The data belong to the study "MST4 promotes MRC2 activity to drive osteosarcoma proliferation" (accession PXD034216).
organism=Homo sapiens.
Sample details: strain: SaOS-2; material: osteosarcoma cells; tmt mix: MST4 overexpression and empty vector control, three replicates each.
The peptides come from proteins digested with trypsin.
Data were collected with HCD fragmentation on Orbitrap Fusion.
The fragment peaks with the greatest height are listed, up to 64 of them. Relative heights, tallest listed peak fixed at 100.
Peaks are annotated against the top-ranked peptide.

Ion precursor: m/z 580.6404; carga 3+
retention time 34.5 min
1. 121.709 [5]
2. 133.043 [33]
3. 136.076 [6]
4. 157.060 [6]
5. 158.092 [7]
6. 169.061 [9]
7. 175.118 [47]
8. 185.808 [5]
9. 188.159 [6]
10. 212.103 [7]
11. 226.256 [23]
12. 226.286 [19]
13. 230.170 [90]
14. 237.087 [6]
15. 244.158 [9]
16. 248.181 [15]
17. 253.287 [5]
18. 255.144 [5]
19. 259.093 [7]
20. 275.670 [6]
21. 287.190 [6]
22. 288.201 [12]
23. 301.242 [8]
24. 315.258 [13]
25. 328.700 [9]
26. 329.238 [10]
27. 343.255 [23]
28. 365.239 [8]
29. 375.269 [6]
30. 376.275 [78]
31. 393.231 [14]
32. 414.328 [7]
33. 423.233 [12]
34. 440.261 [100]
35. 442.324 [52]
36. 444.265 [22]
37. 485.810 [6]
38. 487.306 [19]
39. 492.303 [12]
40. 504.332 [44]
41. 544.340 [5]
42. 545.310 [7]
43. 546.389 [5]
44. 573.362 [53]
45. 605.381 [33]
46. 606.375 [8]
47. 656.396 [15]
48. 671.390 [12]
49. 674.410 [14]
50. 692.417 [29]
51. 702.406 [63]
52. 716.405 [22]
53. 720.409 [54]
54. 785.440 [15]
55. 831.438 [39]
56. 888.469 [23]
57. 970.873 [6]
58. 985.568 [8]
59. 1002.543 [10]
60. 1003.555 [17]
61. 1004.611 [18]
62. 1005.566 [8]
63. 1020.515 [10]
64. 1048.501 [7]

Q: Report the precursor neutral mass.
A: (m/z − 1.00728) × 3 = 1738.899 Da.

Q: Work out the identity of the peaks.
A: {"376.275": "y1 +K(+229.16)", "504.332": "y2 +Q", "605.381": "y3 +T", "692.417": "y4 +S", "343.255": "b1 +(+229.16)-I", "442.324": "b2 +V", "573.362": "b3 +M", "702.406": "b4 +E", "888.469": "b6 +EG", "1048.501": "b7 +C(+57.02)", "487.306": "y2-NH3", "244.158": "y2-NH3++", "674.410": "y4-H2O", "315.258": "a1", "414.328": "a2", "259.093": "internal EE", "133.043": "C(cam) immonium", "230.170": "whole tag"}

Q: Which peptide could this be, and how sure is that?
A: (+229.16)-IVMEEGC(+57.02)STQK(+229.16), confident